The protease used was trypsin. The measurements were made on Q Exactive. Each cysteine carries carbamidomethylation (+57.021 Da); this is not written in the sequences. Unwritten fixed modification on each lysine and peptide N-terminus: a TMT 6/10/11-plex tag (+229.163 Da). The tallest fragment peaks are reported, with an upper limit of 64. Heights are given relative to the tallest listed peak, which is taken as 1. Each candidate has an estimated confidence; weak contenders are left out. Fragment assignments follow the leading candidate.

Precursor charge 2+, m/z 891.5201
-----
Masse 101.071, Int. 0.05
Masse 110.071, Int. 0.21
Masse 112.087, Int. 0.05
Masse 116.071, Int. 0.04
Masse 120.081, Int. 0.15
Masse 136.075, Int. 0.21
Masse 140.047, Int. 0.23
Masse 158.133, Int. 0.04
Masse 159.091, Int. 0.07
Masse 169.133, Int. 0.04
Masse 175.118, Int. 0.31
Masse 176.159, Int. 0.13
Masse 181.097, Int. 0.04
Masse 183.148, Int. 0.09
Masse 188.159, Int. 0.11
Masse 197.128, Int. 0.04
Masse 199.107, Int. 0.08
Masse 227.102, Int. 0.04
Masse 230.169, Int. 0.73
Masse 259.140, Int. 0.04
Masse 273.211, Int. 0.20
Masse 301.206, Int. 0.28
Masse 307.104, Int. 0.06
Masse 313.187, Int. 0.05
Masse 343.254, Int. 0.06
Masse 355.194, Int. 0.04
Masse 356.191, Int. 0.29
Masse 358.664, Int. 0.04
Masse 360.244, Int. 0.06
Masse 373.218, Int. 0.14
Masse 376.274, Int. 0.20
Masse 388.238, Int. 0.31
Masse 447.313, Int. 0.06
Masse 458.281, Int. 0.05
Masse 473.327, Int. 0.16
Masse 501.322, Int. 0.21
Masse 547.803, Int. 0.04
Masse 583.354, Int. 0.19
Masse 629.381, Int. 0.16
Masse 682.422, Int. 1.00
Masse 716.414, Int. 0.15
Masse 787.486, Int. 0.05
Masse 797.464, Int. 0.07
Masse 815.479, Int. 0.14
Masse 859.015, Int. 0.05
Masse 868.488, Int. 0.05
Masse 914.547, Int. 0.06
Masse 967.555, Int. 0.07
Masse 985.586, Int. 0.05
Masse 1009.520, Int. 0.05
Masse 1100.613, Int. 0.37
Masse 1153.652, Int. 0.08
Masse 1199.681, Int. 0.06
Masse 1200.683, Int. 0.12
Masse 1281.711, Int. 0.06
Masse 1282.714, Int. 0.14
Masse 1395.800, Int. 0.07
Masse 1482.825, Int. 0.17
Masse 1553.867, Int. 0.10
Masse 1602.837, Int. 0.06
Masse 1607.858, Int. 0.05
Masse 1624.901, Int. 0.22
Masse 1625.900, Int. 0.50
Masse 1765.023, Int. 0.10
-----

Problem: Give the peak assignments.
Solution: [(175.118, "y1 +R"), (373.218, "y3 +PT"), (583.354, "y5 +PI"), (682.422, "y6 +V"), (868.488, "y8 +AD"), (967.555, "y9 +V"), (1153.652, "y11 +SV"), (1281.711, "y12 +Q"), (301.206, "b1 +A"), (388.238, "b2 +S"), (501.322, "b3 +I"), (629.381, "b4 +Q"), (716.414, "b5 +S"), (815.479, "b6 +V"), (914.547, "b7 +V"), (985.586, "b8 +A"), (1100.613, "b9 +D"), (1199.681, "b10 +V"), (259.140, "y2-NH3"), (356.191, "y3-NH3"), (273.211, "a1"), (360.244, "a2"), (473.327, "a3"), (787.486, "a6"), (169.133, "int VP-CO"), (181.097, "int PT-H2O"), (197.128, "int VP"), (199.107, "int PT"), (101.071, "immonium Q"), (112.087, "immonium R-NH3"), (230.169, "intact tag")]

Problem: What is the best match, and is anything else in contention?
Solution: ASIQSVVADVPIPTR - 99%

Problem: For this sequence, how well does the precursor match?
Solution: Compared with the calculated m/z (891.5198), the error amounts to +0.4 ppm.

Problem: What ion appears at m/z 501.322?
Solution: m/z 501.322 is b3: the first 3 residues (ASI), charge 1+.

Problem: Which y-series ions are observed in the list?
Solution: y1, y3, y5, y6, y8, y9, y11 and y12.